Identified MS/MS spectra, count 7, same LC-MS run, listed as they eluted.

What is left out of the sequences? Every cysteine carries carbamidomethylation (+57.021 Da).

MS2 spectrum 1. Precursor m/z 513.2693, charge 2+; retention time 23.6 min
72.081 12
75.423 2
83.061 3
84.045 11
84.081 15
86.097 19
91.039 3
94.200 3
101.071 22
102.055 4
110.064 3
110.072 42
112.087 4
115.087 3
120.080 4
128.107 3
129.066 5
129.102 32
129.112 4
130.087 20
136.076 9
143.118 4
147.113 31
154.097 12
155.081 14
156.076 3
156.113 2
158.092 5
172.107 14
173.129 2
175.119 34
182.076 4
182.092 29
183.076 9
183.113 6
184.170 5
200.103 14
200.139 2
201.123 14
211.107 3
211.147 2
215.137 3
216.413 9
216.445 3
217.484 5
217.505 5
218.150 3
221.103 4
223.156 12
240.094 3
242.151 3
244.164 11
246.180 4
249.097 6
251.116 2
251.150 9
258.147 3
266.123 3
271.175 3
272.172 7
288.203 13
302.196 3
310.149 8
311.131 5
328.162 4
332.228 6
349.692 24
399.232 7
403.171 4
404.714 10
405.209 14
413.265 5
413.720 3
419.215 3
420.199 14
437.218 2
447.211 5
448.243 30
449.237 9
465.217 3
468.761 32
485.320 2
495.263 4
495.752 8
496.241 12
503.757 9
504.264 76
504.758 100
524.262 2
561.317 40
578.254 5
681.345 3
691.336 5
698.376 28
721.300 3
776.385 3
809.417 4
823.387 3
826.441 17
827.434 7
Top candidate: QAQHLCLR
Conf.: firm
Close rivals: none
Mods: only the fixed ones; Formula: C42H72N16O12S; Bond coverage: 6 of 7; Observed mass: 1024.524 Da
Fragment assignments:
imm Q-NH3 84.05
imm L/I 86.10
a(1)+ 101.07
imm H 110.07
imm R-NH3 112.09
imm R 129.11
y(1)-NH3+ 158.09
a(2)+ 172.11
y(1)+ 175.12
b(2)-H2O+ 182.09
b(2)-NH3+ 183.08
b(2)+ 200.10
int(HL-CO) 223.16
int(HL) 251.15
int(QH) 266.12
y(2)-NH3+ 271.18
y(2)+ 288.20
b(3)-H2O+ 310.15
b(3)+ 328.16
y(5)++ 349.69
y(6)-NH3++ 405.21
y(6)++ 413.72
b(4)-H2O+ 447.21
y(7)++ 449.24
b(4)+ 465.22
precursor-H2O++ 504.26
precursor-NH3++ 504.76
int(HLCL) 524.26
y(4)+ 561.32
y(5)-NH3+ 681.35
y(5)+ 698.38
y(6)+ 826.44

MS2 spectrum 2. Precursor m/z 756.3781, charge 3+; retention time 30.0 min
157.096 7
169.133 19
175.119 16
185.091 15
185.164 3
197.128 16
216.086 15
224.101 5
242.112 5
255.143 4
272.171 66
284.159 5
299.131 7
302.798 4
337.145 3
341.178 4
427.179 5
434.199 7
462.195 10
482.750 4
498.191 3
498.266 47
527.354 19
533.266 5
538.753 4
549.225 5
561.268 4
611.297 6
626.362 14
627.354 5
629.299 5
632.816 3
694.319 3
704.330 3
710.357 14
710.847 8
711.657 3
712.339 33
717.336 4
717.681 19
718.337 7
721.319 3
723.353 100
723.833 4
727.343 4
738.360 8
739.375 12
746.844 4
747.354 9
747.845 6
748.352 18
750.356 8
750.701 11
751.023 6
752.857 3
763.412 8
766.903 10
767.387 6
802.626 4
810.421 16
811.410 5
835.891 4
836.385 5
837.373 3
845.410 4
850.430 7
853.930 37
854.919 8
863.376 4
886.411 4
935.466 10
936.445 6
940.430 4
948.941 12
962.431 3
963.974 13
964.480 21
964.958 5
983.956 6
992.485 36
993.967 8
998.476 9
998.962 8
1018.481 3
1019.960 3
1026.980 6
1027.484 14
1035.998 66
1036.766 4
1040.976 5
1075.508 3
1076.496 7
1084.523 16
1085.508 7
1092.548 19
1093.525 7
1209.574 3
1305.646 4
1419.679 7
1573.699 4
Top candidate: VPSGGYSSINNVQNSHKPEPR
Conf.: firm
Close rivals: none
Mods: none; Formula: C96H151N31O33; Bond coverage: 17 of 20; Observed mass: 2266.112 Da
Fragment assignments:
int(PS-CO) 157.10
a(2)+ 169.13
y(1)+ 175.12
int(PS) 185.09
b(2)+ 197.13
int(PSG-H2O) 224.10
int(PSG) 242.11
y(2)-NH3+ 255.14
y(2)+ 272.17
b(3)+ 284.16
b(4)+ 341.18
int(PSGGY) 462.20
y(8)++ 482.75
y(4)+ 498.27
a(6)+ 533.27
b(6)+ 561.27
y(5)+ 626.36
y(12)++ 710.36
y(20)+++ 723.35
precursor-NH3+++ 750.70
y(6)+ 763.41
y(13)++ 766.90
y(14)++ 810.42
y(15)-NH3++ 845.41
y(15)++ 853.93
y(16)++ 935.47
y(17)++ 963.97
y(17)++ M+1 964.48
y(18)++ 992.49
b(19)++ 998.48
y(19)-NH3++ 1027.48
y(19)++ 1036.00
b(11)+ 1076.50
y(20)++ 1084.52
y(9)+ 1092.55

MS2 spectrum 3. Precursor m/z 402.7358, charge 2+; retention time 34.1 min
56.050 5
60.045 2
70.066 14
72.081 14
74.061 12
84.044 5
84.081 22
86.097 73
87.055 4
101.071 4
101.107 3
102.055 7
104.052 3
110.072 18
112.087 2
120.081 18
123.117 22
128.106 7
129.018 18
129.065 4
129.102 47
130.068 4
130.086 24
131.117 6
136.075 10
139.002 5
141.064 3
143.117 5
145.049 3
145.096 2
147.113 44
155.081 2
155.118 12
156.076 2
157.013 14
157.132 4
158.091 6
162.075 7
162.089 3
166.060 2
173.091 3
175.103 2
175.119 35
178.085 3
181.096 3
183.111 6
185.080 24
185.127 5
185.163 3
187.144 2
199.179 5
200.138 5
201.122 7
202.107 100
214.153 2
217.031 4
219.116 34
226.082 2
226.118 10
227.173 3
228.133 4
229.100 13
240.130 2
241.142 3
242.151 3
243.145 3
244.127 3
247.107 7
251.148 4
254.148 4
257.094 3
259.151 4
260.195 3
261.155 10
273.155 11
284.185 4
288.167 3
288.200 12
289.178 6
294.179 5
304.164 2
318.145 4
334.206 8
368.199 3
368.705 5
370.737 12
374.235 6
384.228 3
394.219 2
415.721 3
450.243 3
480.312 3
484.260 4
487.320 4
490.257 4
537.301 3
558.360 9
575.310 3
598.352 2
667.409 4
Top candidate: M[+15.9949]VALLNK
Conf.: firm
Close rivals: none
Mods: oxidation on M1; Formula: C35H65N9O10S; Bond coverage: 5 of 6; Observed mass: 803.457 Da
Fragment assignments:
imm V 72.08
imm K-NH3 84.08
imm L/I 86.10
imm N 87.06
imm K 101.11
imm M 104.05
y(1)-H2O+ 129.10
y(1)-NH3+ 130.09
y(1)+ 147.11
b(2)-CH4SO+ 183.11
a(2)+ 219.12
b(2)-H2O+ 229.10
y(2)-H2O+ 243.15
y(2)-NH3+ 244.13
b(2)+ 247.11
b(3)-CH4SO+ 254.15
y(2)+ 261.16
b(3)+ 318.15
y(3)+ 374.24
precursor-NH3++ 394.22
b(5)-CH4SO+ 480.31
y(4)+ 487.32
y(5)+ 558.36

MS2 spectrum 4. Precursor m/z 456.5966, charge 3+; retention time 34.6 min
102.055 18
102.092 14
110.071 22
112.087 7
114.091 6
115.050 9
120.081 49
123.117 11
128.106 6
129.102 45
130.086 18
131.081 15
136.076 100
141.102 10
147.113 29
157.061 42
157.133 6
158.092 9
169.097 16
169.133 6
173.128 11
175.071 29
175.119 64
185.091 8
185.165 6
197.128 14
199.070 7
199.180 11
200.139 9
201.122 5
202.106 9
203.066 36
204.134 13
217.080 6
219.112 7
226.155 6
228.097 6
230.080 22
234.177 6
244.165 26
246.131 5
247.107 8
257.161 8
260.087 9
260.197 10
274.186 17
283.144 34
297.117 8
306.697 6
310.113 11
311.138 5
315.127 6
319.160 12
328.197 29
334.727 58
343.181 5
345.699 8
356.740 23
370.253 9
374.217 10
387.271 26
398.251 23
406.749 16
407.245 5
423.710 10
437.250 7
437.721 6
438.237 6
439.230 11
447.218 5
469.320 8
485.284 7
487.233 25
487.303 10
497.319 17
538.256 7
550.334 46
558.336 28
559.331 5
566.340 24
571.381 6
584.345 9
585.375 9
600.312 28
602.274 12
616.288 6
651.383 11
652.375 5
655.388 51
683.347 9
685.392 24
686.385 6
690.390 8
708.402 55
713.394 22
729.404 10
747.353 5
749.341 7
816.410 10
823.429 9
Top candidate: RGAIVSEPAIQAR
Conf.: firm
Close rivals: none
Mods: none; Formula: C58H102N20O18; Bond coverage: 8 of 12; Observed mass: 1366.768 Da
Fragment assignments:
imm E 102.06
imm R-NH3 112.09
y(1)-NH3+ 158.09
y(1)+ 175.12
y(6)++ 328.20
a(4)+ 370.25
y(3)+ 374.22
b(4)+ 398.25
y(4)+ 487.30
b(5)+ 497.32
y(5)+ 558.34
b(6)-H2O+ 566.34
b(6)+ 584.35
y(6)+ 655.39
b(7)+ 713.39
Probably co-isolated: SDGTYLVR, charge 2, m/z 455.74; its peaks: b(2)+ 203.07, b(3)+ 260.09, y(2)+ 274.19, y(3)+ 387.27, y(4)+ 550.33, y(5)+ 651.38, y(6)+ 708.40, y(7)+ 823.43

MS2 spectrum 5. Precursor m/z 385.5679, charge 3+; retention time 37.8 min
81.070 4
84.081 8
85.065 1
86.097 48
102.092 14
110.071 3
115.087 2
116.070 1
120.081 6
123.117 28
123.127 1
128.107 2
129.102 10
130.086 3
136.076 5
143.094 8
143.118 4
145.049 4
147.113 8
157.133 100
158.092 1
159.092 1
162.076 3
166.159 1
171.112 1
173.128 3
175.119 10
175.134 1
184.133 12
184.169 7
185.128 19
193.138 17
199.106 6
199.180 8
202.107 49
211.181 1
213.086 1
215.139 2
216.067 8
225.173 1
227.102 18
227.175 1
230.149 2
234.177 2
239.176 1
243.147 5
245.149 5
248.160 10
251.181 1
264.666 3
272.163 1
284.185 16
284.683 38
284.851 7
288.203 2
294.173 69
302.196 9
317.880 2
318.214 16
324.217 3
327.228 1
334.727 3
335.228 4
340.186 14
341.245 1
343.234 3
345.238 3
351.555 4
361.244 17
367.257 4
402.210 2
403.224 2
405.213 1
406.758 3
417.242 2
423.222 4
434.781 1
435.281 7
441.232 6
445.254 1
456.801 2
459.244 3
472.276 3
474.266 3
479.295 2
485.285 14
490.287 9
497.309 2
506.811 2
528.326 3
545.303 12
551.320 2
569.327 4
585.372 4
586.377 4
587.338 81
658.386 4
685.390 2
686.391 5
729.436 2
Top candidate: GKTPLIAAVER
Conf.: good
Close rivals: none
Mods: none; Formula: C51H91N15O15; Bond coverage: 6 of 10; Observed mass: 1153.682 Da
Fragment assignments:
imm K-NH3 84.08
imm L/I 86.10
y(1)-NH3+ 158.09
y(1)+ 175.12
y(3)+ 403.22
y(4)+ 474.27
b(5)-H2O+ 479.30
y(9)++ 485.29
b(5)+ 497.31
y(5)+ 545.30
y(6)+ 658.39

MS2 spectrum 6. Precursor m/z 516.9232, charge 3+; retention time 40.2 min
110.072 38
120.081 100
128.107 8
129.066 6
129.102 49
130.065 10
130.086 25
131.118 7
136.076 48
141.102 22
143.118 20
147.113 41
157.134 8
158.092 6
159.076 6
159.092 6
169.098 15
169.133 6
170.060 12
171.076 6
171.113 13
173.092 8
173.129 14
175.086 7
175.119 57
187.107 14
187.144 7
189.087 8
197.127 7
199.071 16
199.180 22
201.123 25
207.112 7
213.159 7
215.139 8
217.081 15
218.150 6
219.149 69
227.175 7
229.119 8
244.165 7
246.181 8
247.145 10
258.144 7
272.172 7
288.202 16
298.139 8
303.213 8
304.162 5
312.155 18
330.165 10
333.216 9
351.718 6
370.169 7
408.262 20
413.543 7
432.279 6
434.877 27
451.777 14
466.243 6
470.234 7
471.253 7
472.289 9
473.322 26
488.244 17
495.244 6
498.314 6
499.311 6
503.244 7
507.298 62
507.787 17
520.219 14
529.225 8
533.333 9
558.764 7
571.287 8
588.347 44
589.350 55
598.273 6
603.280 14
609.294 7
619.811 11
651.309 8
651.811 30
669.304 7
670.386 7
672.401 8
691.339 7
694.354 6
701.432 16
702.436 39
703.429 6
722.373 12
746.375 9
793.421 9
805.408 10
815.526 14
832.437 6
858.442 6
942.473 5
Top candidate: FVPAEM[+15.9949]GMHTVSVK
Conf.: good
Close rivals: FVPAEMGM[+15.9949]HTVSVK [speculative]
Mods: oxidation on M6; Formula: C68H109N17O20S2; Bond coverage: 10 of 13; Observed mass: 1547.748 Da
Fragment assignments (top candidate):
imm H 110.07
imm F 120.08
y(1)-H2O+ 129.10
y(1)-NH3+ 130.09
y(1)+ 147.11
a(2)+ 219.15
y(2)+ 246.18
b(2)+ 247.15
int(PAE) 298.14
y(3)+ 333.22
y(4)+ 432.28
y(12)+++ 434.88
y(9)++ 503.24
y(5)+ 533.33
y(10)-H2O++ 558.76
y(11)-CH4SO++ 571.29
y(11)++ 603.28
y(12)-CH4SO++ 619.81
y(12)++ 651.81
y(6)+ 670.39
y(8)+ 858.44
Probably co-isolated: ESLIDGIKR, charge 2, m/z 515.80; its peaks: y(1)+ 175.12, b(2)+ 217.08, y(2)+ 303.21, b(3)+ 330.17, y(4)+ 473.32, y(5)+ 588.35, y(6)+ 701.43

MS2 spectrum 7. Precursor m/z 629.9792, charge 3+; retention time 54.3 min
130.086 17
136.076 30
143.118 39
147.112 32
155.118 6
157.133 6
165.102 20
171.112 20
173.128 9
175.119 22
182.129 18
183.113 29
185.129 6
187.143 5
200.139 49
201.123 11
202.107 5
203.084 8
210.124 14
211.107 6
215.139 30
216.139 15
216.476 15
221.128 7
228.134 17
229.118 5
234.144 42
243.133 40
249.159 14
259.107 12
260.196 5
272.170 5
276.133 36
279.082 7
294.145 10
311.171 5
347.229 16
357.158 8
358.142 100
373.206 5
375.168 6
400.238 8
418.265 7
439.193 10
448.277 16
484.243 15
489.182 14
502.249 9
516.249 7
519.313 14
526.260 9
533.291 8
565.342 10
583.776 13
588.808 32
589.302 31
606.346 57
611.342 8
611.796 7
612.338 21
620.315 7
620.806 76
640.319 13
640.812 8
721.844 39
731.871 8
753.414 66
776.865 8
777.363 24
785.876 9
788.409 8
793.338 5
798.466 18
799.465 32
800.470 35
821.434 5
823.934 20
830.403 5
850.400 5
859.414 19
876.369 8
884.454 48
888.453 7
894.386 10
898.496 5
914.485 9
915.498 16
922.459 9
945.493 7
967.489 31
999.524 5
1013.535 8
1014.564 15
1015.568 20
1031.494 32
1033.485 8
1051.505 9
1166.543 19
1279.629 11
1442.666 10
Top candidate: AVFQYIDENQDRYVK
Conf.: firm
Close rivals: none
Mods: none; Formula: C85H126N22O27; Bond coverage: 9 of 14; Observed mass: 1886.916 Da
Fragment assignments:
y(1)-NH3+ 130.09
imm Y 136.08
a(2)+ 143.12
y(1)+ 147.11
b(2)+ 171.11
y(8)++ 526.26
y(4)+ 565.34
y(9)++ 583.78
y(10)++ 640.32
y(11)++ 721.84
y(12)-H2O++ 776.87
y(12)-NH3++ 777.36
y(12)++ 785.88
y(13)-H2O++ 850.40
y(13)++ 859.41
y(7)+ 922.46
y(8)+ 1051.51
y(9)+ 1166.54
y(10)+ 1279.63
y(11)+ 1442.67
Probably co-isolated: QVM[+15.9949]MFSATLSK, charge 2, m/z 629.81; its peaks: b(2)+ 228.13, y(2)+ 234.14, y(3)+ 347.23, b(3)+ 375.17, y(4)+ 448.28, y(5)+ 519.31, y(6)+ 606.35, y(7)+ 753.41, y(8)+ 884.45, y(9)+ 1031.49

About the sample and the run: The sample comes from Mus musculus. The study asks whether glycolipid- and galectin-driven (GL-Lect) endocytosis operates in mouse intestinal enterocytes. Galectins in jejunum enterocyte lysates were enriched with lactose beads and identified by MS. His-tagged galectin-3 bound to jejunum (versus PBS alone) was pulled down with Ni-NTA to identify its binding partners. Sample conditions: strain: C57BL/6; material: jejunum enterocytes. Proteolytic enzyme: trypsin. Fragmented by HCD.